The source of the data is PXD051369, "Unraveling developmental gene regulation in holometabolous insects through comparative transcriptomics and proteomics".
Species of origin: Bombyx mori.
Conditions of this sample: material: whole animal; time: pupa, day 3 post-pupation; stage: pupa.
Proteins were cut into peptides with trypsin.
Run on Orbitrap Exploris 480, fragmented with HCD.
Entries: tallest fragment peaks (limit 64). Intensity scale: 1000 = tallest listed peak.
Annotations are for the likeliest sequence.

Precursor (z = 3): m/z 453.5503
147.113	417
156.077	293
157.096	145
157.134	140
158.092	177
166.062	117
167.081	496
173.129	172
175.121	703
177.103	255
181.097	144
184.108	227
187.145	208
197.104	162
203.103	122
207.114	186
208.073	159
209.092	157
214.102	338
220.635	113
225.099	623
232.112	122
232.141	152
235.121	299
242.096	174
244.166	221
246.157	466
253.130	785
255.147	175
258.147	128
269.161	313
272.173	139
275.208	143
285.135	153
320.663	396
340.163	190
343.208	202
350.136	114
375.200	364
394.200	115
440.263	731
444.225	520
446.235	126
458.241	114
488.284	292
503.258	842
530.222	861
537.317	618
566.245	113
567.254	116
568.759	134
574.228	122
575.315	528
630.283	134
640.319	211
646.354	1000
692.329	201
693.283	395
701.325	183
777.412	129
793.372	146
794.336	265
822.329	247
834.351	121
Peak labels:
158.092: y1-NH3+
175.121: y1+
220.635: y4++
255.147: y2-NH3+
269.161: y5++
272.173: y2+
343.208: y3+
440.263: y4+
530.222: b4+
537.317: y5+
693.283: b5+
794.336: a6+
822.329: b6+
Best hit: REEDYEPPAPR (prob. 0.99)
Modifications: none
Chemical formula: C58H87N17O21
Error: +2.1 ppm
Neutral mass: 1357.629 Da
Residues the ladder does not order: R1-D4
Apparently also in the isolation window: SHSFDFHGSPSR, charge 3, m/z 454.21; its peaks: b2+ 225.099, y4+ 446.235, y5+ 503.258, b5+ 574.228, y6+ 640.319